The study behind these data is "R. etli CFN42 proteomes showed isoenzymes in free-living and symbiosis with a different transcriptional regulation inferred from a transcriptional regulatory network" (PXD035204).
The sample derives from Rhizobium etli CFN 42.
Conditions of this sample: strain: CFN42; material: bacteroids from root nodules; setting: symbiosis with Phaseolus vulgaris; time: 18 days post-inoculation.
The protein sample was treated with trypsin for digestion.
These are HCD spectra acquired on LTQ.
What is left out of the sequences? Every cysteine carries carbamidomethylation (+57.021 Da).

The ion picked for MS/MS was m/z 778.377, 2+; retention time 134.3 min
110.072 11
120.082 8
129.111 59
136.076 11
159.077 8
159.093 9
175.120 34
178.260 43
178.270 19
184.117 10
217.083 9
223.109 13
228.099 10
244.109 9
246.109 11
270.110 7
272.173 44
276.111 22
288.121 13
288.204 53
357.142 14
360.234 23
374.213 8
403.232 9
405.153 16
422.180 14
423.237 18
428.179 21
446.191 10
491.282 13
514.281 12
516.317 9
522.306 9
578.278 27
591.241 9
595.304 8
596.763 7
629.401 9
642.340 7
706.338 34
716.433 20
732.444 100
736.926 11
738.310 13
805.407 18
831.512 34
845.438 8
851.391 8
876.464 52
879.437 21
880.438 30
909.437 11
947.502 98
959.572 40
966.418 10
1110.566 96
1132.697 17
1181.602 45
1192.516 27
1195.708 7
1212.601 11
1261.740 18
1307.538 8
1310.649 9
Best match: TGSEAYACSLLDLR
Match confidence: confident
Modified residues: only the fixed ones
Elemental formula: C65H106N18O24S
Calculated mass: 1554.7348 Da
Backbone bonds with an ion: 12 of 13
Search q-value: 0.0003
Source protein: Probable oxidoreductase protein (RHE_CH04054, Q2K2Y8)
Position in protein: 166-179
Observed mass: 1554.739 Da
What each peak is:
| m/z | ion |
|---|---|
| 175.120 | y1+ |
| 288.204 | y2+ |
| 403.232 | y3+ |
| 516.317 | y4+ |
| 629.401 | y5+ |
| 716.433 | y6+ |
| 876.464 | y7+ |
| 947.502 | y8+ |
| 1110.566 | y9+ |
| 1181.602 | y10+ |
| 1310.649 | y11+ |
| 159.077 | b2+ |
| 246.109 | b3+ |
| 446.191 | b5+ |
| 228.099 | b3-H2O+ |
| 357.142 | b4-H2O+ |
| 428.179 | b5-H2O+ |
| 591.241 | b6-H2O+ |
| 270.110 | int SEA-H2O |
| 288.121 | int SEA |
| 136.076 | Imm-Y |
Probable second peptide in the scan: SYDPEDLFDDEGR (2+), giving y6+ 738.310, y7+ 851.391, y8+ 966.418, y10+ 1192.516, y11+ 1307.538